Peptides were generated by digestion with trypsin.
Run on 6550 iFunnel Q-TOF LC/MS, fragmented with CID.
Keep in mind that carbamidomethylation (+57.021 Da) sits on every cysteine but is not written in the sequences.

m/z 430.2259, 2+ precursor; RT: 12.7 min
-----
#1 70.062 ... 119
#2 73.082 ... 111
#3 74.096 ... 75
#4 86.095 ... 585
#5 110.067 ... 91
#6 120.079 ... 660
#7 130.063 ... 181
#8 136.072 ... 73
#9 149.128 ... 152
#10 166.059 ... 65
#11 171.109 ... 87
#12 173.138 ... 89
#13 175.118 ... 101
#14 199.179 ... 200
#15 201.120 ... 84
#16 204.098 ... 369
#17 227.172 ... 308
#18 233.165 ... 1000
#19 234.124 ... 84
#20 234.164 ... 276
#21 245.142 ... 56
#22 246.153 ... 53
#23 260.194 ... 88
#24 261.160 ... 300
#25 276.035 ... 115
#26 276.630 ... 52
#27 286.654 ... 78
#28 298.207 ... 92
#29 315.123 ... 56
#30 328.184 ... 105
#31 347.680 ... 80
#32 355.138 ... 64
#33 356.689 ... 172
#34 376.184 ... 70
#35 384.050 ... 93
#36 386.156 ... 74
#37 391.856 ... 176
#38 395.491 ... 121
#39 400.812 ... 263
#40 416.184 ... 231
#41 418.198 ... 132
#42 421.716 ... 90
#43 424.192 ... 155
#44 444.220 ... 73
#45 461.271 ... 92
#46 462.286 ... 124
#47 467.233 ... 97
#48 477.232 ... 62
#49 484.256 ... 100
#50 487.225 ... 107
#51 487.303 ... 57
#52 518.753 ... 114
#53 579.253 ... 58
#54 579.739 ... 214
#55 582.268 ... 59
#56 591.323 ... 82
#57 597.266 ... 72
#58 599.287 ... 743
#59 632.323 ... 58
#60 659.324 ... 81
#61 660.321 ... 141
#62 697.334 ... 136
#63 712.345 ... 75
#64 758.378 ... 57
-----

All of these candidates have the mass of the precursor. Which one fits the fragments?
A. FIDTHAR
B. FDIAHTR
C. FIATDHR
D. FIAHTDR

The answer is A, FIDTHAR.

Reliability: 0.98
Fragment ions: 86.095 = imm L/I; 120.079 = imm F; 175.118 = y1; 233.165 = a2; 234.124 = y4-NH3++; 246.153 = y2; 261.160 = b2; 347.680 = y6-H2O++; 356.689 = y6++; 376.184 = b3; 421.716 = precursor-NH3++; 467.233 = y4-NH3; 477.232 = b4; 484.256 = y4; 582.268 = y5-NH3; 599.287 = y5